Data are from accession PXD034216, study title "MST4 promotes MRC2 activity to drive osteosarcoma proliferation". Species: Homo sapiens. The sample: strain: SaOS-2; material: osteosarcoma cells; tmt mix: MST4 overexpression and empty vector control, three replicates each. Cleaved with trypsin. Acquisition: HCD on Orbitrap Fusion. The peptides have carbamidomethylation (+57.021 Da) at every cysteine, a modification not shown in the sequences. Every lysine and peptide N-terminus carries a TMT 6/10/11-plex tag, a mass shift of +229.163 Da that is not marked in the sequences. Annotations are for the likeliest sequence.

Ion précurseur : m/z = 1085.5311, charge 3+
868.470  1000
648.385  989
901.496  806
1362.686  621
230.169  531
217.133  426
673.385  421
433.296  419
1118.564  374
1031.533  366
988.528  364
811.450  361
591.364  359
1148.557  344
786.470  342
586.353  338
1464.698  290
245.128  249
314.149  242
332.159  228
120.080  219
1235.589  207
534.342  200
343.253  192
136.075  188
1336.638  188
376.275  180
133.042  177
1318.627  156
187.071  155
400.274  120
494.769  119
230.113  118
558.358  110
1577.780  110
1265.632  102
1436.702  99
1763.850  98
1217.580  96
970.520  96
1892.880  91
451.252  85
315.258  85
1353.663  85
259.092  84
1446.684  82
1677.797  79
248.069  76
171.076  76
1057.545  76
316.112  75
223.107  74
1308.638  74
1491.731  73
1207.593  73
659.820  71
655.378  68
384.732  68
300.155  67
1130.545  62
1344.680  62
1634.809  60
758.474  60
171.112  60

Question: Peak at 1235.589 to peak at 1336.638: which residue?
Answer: A gap of 101.049 fits threonine (T), residue mass 101.048.

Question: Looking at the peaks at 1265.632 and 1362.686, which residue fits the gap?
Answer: The residue mass of proline (P) is 97.053, which matches the gap of 97.054.

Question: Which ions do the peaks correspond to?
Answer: y1 +K (376.275), y2 +G (433.296), y3 +T (534.342), y4 +G (591.364), y5 +G (648.385), y6 +Y (811.450), y7 +G (868.470), y8 +Y (1031.533), y9 +S (1118.564), y10 +F (1265.632), y11 +P (1362.686), y12 +E (1491.731), y14 +GE (1677.797), b1 +I (343.253), b2 +G (400.274), b3 +W (586.353), b4 +S (673.385), b5 +L (786.470), b6 +D (901.496), b7 +S (988.528), b8 +C (1148.557), b9 +S (1235.589), b10 +T (1336.638), b11 +Q (1464.698), b12 +L (1577.780), b13 +G (1634.809), b14 +E (1763.850), b15 +E (1892.880), y11-H2O (1344.680), b4-H2O (655.378), b7-H2O (970.520), b8-H2O (1130.545), b9-H2O (1217.580), b10-H2O (1318.627), b11-H2O (1446.684), a1 (315.258), a3 (558.358), a5 (758.474), a9 (1207.593), a10 (1308.638), a11 (1436.702), internal LG (171.112), internal GE (187.071), internal PF-CO (217.133), internal TQ (230.113), internal PF (245.128), internal SC (248.069), internal EE (259.092), internal LGE (300.155), internal PFS-H2O (314.149), internal GEE (316.112), internal PFS (332.159), immonium F (120.080), immonium C(cam) (133.042), immonium Y (136.075), whole tag (230.169)

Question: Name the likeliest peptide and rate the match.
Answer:
1. IGWSLDSCSTQLGEEPFSYGYGGTGK | 99%

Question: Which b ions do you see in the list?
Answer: b1, b2, b3, b4, b5, b6, b7, b8, b9, b10, b11, b12, b13, b14 and b15.

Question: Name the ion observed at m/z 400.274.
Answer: m/z 400.274 corresponds to b2, i.e. the first 2 residues (IG), charge 1+.

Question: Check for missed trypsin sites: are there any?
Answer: The peptide contains none.